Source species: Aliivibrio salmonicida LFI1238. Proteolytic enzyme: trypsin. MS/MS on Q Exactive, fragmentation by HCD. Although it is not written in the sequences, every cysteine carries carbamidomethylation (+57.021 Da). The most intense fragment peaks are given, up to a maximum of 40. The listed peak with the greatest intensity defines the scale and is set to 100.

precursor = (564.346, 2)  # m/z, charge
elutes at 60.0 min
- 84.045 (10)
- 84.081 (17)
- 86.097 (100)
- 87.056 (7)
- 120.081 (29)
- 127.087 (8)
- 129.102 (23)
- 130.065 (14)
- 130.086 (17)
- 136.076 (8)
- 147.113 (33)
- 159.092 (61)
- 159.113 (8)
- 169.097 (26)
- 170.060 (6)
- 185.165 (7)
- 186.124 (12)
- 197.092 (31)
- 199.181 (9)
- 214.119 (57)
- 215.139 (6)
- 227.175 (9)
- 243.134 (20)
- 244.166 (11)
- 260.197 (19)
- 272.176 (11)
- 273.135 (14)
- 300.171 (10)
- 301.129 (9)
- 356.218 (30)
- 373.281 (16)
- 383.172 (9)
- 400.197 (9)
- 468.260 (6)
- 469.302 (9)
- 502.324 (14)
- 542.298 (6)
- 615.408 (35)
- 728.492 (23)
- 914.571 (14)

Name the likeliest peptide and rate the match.
1. VNWLLELLK (prob. 0.99)

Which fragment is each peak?
imm(E-H2O) at 84.045, imm(K-NH3) at 84.081, imm(L/I) at 86.097, imm(N) at 87.056, y1-H2O at 129.102, y1-NH3 at 130.086, y1 at 147.113, imm(W) at 159.092, a2 at 186.124, b2-NH3 at 197.092, internal LL-CO at 199.181, b2 at 214.119, internal LE-CO at 215.139, internal LL at 227.175, internal LE at 243.134, y2 at 260.197, internal WL-CO at 272.176, internal NW-CO at 273.135, internal WL at 300.171, internal NW at 301.129, internal LLE at 356.218, y3 at 373.281, b3-NH3 at 383.172, b3 at 400.197, internal LLEL at 469.302, y4 at 502.324, internal WLLE at 542.298, y5 at 615.408, y6 at 728.492, y7 at 914.571

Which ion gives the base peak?
The identity of the m/z 86.097 peak is imm(L/I): the immonium ion of leucine or isoleucine.

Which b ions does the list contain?
b2 and b3.

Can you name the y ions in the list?
y1, y2, y3, y4, y5, y6 and y7.

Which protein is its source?
RNA polymerase-associated protein RapA (rapA, B6EPV7), residues 493 to 501.